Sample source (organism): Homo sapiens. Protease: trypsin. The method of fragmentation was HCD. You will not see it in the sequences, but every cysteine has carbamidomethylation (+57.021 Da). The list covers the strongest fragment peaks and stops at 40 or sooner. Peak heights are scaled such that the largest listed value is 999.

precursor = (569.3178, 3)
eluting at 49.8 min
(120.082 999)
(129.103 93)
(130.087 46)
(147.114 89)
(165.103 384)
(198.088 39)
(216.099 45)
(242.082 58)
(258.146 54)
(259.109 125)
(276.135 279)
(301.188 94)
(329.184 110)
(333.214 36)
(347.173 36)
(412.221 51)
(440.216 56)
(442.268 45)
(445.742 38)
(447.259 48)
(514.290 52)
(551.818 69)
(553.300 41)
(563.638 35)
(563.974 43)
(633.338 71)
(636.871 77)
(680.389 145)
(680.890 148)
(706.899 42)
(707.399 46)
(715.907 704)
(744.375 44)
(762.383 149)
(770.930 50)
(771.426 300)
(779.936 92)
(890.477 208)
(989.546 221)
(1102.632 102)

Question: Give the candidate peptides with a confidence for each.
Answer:
* FQASGLIVKEWNSVK [99%]

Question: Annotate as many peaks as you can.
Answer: 147.114 = y1 | 333.214 = y3 | 447.259 = y4 | 633.338 = y5 | 762.383 = y6 | 890.477 = y7 | 445.742 = y7++ | 989.546 = y8 | 1102.632 = y9 | 551.818 = y9++ | 636.871 = y11++ | 680.389 = y12++ | 715.907 = y13++ | 779.936 = y14++ | 276.135 = b2 | 347.173 = b3 | 129.103 = y1-H2O | 130.087 = y1-NH3 | 744.375 = y6-H2O | 706.899 = y13-H2O++ | 707.399 = y13-NH3++ | 770.930 = y14-H2O++ | 771.426 = y14-NH3++ | 259.109 = b2-NH3 | 563.638 = precursor-NH3+++ | 198.088 = int ASG-H2O | 216.099 = int ASG | 258.146 = int KE | 329.184 = int ASGL | 120.082 = immonium F | 563.974 = precursor-NH3+++ M+1 | 680.890 = y12++ M+1

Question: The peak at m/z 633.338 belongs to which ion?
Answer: m/z 633.338 corresponds to y5, i.e. the last 5 residues (WNSVK), charge 1+.

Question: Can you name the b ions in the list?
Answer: b2 and b3.

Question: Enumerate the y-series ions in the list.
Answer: y1, y3, y4, y5, y6, y7, y8, y9, y11, y12, y13 and y14.